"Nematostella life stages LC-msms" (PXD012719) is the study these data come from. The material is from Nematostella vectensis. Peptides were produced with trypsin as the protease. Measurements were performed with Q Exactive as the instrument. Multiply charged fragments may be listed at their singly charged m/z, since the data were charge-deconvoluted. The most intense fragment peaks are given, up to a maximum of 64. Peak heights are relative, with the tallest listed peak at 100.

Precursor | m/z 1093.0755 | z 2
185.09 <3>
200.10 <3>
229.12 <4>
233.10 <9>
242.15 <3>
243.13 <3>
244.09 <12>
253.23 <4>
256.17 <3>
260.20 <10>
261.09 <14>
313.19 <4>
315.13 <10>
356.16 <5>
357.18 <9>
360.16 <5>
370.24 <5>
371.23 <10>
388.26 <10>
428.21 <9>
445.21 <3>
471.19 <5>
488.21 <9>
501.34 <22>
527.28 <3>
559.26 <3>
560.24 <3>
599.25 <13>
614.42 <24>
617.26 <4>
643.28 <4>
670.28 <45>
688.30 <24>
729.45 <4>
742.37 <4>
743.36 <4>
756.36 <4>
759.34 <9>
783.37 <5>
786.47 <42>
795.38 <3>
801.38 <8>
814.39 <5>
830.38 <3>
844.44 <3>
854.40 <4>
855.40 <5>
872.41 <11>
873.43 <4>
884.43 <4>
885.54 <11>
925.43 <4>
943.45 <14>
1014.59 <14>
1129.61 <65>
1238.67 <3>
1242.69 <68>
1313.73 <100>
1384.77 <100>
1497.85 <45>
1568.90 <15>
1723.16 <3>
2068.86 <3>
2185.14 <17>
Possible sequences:
1) EMLDQALAAIDEVGDILQLK (very strong, 99%)
Calculated monoisotopic mass: 2184.1348 Da
Error: +0.8 ppm
Backbone bonds with an ion: 15 of 19
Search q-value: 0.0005
From protein: serine C-palmitoyltransferase (NEMVEDRAFT_v1g241814, A7RZR1)
Neutral mass: 2184.136 Da
Order not fixed by the main ion series: E1-M2, L3-Q5, L19-K20
Fragment annotation: 200.10 = int. QA; 229.12 = int. LD; 233.10 = a2; 242.15 = int. LQ; 244.09 = int. DQ; 256.17 = int. ALA; 260.20 = y2; 261.09 = b2; 313.19 = int. QAL; 315.13 = int. DQA; 356.16 = b3-H2O; 357.18 = int. LDQ; 360.16 = int. MLD; 370.24 = y3-H2O; 371.23 = y3-NH3; 388.26 = y3; 428.21 = int. LDQA; 471.19 = b4-H2O; 488.21 = int. MLDQ; 501.34 = y4; 599.25 = b5-H2O; 614.42 = y5; 617.26 = b5; 670.28 = b6-H2O; 688.30 = b6; 729.45 = y6; 783.37 = b7-H2O; 786.47 = y7; 801.38 = b7; 854.40 = b8-H2O; 855.40 = b8-NH3; 872.41 = b8; 885.54 = y8; 943.45 = b9; 1014.59 = y9; 1129.61 = y10; 1242.69 = y11; 1313.73 = y12; 1384.77 = y13; 1497.85 = y14; 1568.90 = y15; 2185.14 = prec